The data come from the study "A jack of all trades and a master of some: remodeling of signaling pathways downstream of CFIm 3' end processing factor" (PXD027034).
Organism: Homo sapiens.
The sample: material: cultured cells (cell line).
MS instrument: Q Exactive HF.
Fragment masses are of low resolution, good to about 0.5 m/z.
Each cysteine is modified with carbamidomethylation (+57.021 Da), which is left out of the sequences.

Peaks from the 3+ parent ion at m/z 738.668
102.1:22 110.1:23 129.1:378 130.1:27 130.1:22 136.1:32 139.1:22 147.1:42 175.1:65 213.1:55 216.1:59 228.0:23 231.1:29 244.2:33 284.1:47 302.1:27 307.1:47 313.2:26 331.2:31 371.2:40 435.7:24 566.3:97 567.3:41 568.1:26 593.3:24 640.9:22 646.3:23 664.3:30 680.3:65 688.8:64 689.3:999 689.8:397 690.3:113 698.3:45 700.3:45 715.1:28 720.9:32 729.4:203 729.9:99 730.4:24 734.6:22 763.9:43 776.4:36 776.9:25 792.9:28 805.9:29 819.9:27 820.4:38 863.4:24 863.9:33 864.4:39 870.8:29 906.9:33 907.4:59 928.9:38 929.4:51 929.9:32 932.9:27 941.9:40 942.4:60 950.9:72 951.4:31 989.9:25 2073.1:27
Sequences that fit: {"WGLCGQPQRSIGSAWTDS(ph)K": 0.45, "WGLCGQPQRSIGS(ph)AWTDSK": 0.35, "WGLCGQPQRS(ph)IGSAWTDSK": 0.10, "WGLCGQPQRSIGSAWT(ph)DSK": 0.10}
Same sequence; the site is what is uncertain.
Precursor neutral mass: 2212.982 Da
Fragment matches (best match): 147.1 is y1, 566.3 is y10²⁺, 929.4 is y16²⁺, 244.2 is b2, 950.9 is b17²⁺, 129.1 is y1-H2O, 331.2 is y3-H3PO4, 698.3 is y5-H2O, 689.3 is y6-H3PO4, 776.4 is y7-H3PO4, 941.9 is b17-H2O²⁺